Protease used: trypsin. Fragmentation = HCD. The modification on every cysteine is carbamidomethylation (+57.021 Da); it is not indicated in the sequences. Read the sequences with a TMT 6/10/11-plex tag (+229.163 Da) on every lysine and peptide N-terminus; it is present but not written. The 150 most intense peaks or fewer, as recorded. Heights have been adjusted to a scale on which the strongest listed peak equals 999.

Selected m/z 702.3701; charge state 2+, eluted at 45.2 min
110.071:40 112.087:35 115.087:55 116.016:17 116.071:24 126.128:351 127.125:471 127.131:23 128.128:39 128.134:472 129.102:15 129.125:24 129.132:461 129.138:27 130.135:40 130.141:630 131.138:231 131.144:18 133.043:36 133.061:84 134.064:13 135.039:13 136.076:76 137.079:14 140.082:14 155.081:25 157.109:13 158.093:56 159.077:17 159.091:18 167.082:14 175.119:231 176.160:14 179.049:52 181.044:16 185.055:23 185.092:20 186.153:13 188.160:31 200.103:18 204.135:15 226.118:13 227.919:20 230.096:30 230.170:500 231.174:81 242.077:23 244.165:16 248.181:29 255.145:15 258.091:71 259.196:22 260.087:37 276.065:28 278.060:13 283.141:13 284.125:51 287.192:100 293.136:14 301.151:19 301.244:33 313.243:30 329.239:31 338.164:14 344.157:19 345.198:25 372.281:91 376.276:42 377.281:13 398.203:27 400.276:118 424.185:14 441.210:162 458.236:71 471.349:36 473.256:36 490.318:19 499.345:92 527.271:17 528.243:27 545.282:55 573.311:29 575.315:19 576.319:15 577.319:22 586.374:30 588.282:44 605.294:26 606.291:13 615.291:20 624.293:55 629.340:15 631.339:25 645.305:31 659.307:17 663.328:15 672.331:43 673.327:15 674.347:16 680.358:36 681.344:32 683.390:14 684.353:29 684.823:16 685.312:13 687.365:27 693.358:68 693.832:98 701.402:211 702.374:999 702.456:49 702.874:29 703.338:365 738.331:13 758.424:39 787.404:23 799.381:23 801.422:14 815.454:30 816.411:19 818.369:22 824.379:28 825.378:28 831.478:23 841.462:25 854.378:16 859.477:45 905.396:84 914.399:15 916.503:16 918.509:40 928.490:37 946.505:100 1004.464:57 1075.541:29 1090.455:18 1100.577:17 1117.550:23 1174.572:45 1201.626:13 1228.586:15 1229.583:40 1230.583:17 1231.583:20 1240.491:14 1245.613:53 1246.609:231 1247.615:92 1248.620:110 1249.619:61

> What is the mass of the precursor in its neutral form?
By the relation M = (m/z − 1.00728) × 2, M is 1402.726 Da.

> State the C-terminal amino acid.
R, that is, arginine.

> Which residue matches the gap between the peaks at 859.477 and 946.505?
Gap of 87.028 observed, consistent with residue mass 87.032 for serine (S).

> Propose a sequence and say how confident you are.
#1 GLVSDGTSPGER | firm

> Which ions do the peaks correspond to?
y1 +R 175.119
y4 +PGE 458.236
y8 818.369
y9 +S 905.396
y10 +V 1004.464
y11 +L 1117.550
b1 +G 287.192
b2 +L 400.276
b3 +V 499.345
b4 +S 586.374
b6 +DG 758.424
b7 +T 859.477
b8 +S 946.505
b10 +PG 1100.577
y1-H2O 157.109
y1-NH3 158.093
y3-NH3 344.157
y4-NH3 441.210
y5-NH3 528.243
b5-H2O 683.390
b7-H2O 841.462
b8-H2O 928.490
a1 259.196
a2 372.281
a3 471.349
a7 831.478
a8 918.509
precursor++ 702.374
SDG-H2O internal 242.077
SDG internal 260.087
PGE internal 284.125
R-NH3 immonium 112.087
whole tag 230.170
reporter 126.128
reporter 127.125
reporter 127.131
reporter 128.128
reporter 128.134
reporter 129.125
reporter 129.132
reporter 129.138
reporter 130.135
reporter 130.141
reporter 131.138
reporter 131.144
whole tag isotope 231.174
precursor++ isotope 702.874

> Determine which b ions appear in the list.
b1, b2, b3, b4, b6, b7, b8 and b10.

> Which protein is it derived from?
SH2B adapter protein 1 (SH2B1, Q9NRF2), residues 212 to 223.

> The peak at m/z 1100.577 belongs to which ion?
Ion b10 is the peak at m/z 1100.577: the first 10 residues (GLVSDGTSPG), charge 1+.

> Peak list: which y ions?
y1, y4, y8, y9, y10 and y11.